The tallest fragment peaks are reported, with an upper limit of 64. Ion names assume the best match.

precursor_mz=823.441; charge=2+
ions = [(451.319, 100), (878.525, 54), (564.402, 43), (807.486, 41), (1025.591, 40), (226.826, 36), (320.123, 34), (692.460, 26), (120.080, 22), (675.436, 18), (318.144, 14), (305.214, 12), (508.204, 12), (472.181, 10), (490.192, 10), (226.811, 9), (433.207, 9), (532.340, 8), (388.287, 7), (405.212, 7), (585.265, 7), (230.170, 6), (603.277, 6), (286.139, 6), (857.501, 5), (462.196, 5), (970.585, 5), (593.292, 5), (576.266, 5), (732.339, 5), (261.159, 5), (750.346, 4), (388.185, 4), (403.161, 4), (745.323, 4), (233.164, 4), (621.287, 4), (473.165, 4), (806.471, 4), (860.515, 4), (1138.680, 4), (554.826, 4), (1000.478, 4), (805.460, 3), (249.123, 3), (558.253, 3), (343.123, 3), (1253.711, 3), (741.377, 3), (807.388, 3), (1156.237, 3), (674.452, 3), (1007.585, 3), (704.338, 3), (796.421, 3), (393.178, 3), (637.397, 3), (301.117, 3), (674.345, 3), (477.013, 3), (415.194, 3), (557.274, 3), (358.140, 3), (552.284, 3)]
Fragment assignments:
451.319,y1
564.402,y2
692.460,y3
807.486,y4
878.525,y5
1025.591,y6
1138.680,y7
1253.711,y8
393.178,b4
508.204,b5
621.287,b6
674.452,y3-H2O
675.436,y3-NH3
860.515,y5-H2O
1007.585,y6-H2O
318.144,b3-H2O
490.192,b5-H2O
603.277,b6-H2O
750.346,b7-H2O
593.292,a6
233.164,internal LF-CO
249.123,internal TF
261.159,internal LF
286.139,internal GDL
320.123,internal FGD
433.207,internal FGDL
462.196,internal FADQ
120.080,immonium F
305.214,cleaved tag
Putative peptide: STFGDLFADQLK(+304.21)
Probability correct: 0.99
Not ruled out: none
Modified residues: a TMTpro tag on K12 | Molecular formula: C69[13C]7H117N15[15N]2O23 | Intensity explained: 73% | Bonds covered: 8 of 11 | Organism: Bdellovibrio bacteriovorus | Residues the ladder does not order: S1-G4

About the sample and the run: Peptides were produced with trypsin as the protease. Instrument for these spectra: Orbitrap Fusion Lumos.